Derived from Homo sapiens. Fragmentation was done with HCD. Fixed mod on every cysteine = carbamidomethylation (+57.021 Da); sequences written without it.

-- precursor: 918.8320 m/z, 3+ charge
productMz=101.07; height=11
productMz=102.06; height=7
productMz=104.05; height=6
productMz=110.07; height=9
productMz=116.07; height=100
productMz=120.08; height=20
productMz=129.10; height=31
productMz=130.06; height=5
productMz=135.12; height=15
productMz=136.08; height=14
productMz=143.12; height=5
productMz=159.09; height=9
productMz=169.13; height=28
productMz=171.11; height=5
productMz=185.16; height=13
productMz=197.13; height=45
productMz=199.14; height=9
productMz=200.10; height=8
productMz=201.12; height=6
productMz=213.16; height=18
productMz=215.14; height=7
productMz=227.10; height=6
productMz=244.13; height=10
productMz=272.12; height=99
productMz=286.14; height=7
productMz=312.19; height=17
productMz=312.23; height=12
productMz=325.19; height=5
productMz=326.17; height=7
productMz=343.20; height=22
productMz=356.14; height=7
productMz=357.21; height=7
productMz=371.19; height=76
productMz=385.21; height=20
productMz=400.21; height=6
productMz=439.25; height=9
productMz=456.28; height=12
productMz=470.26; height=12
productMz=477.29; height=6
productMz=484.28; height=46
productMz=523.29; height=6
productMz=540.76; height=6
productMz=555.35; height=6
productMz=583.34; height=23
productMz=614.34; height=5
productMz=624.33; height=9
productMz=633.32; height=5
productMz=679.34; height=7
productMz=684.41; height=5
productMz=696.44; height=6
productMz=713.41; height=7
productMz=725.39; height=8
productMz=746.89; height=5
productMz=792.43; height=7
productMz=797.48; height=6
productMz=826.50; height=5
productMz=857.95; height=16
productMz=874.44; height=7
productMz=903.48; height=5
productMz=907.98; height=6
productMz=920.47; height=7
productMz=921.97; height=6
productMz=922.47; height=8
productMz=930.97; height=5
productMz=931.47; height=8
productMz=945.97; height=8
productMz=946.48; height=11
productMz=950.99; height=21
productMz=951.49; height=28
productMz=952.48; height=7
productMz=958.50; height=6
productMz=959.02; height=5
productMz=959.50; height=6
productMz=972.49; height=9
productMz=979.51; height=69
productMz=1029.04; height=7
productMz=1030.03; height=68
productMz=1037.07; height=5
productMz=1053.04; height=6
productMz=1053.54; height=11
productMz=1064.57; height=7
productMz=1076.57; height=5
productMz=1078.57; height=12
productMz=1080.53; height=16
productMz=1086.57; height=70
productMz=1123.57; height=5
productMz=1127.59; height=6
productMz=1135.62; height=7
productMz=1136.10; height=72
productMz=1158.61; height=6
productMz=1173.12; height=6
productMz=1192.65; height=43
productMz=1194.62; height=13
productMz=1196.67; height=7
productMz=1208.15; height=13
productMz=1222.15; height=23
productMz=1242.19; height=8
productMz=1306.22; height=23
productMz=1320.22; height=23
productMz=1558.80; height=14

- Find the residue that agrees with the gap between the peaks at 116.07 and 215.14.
  Taking the difference yields 99.07, in agreement with valine (V), residue mass 99.07.

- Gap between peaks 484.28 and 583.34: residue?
  Between the peaks lies a gap of 99.06, matching valine (V), for which the residue mass is 99.07.

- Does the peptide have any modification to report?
  Modifications to report: none.

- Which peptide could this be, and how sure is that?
  GDVVIVLTGWRPGSGFTNTMRVVPVP
Chance of being right: 0.99

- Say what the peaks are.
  [(104.05, "imm M"), (116.07, "y1"), (120.08, "imm F"), (159.09, "imm W"), (185.16, "int. VI-CO"), (197.13, "y2-H2O"), (199.14, "int. VV"), (213.16, "int. VI"), (215.14, "y2"), (244.13, "a3"), (272.12, "b3"), (312.19, "y3"), (312.23, "int. VVI"), (343.20, "a4"), (371.19, "b4"), (456.28, "a5"), (484.28, "b5"), (555.35, "a6"), (583.34, "b6"), (797.48, "b8"), (857.95, "y16++"), (920.47, "b18-NH3++"), (950.99, "y17++"), (951.49, "y17++ M+1"), (979.51, "b19++"), (1030.03, "y19++"), (1086.57, "y20++"), (1127.59, "y21-NH3++"), (1136.10, "y21++"), (1192.65, "y22++"), (1196.67, "b11"), (1222.15, "b23++"), (1242.19, "y23++"), (1320.22, "b25++"), (1558.80, "y15")]

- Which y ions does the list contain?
  y1, y2, y3, y15, y16, y17, y19, y20, y21, y22 and y23.

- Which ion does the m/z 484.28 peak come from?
  The peak at m/z 484.28 belongs to b5, i.e. the first 5 residues (GDVVI), charge 1+.